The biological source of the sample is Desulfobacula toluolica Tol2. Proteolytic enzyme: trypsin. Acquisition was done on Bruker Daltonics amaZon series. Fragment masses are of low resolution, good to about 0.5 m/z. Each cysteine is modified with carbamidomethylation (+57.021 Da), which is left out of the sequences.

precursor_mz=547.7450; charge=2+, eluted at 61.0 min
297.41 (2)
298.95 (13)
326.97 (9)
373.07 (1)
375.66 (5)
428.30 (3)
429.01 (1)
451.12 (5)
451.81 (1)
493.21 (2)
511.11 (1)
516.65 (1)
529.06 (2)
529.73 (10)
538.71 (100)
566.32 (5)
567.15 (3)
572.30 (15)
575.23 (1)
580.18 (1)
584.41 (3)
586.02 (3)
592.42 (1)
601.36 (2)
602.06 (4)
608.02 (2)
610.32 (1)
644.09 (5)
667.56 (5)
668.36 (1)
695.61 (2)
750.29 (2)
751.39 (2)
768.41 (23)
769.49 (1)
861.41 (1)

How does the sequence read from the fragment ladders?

Precursor at m/z 547.7450 and 2+, hence neutral mass 1093.475 Da.

y series, reading in from the C-terminus, initial value water plus a proton (19.018):
y? 451.12: +432.10 = a gap, left open
y? 566.32: +115.20 = D
y? 667.56: +101.24 = T
y? 768.41: +100.85 = T
Step from the final y ion to the whole peptide (MH+): 326.07 = maybe Y + Y

b series, read from the N-terminus, starting from a proton (1.007):
b2 326.97: +325.96 = maybe Y + Y
b3 428.30: +101.33 = T
b4 529.06: +100.76 = T
b5 644.09: +115.03 = D
Remaining mass between the last b ion and MH+ - H2O: 432.38 = a gap, left open

Putting the steps together: [325.96 Da]TTD[432.10 Da]. This is not a full sequence.

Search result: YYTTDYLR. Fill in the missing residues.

YY accounts for the 325.96 gap (calc. 326.127).
YLR accounts for the 432.10 gap (calc. 432.249).
Whole peptide: calculated 1093.508 Da, measured 1093.475.

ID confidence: very likely, 95%
Fragment annotation:
- a2, 298.95
- b2, 326.97
- b3, 428.30
- y3, 451.12
- b4, 529.06
- prec-H2O++, 538.71
- y4, 566.32
- b5, 644.09
- y5, 667.56
- y5 isotope, 668.36
- y6, 768.41
- y6 isotope, 769.49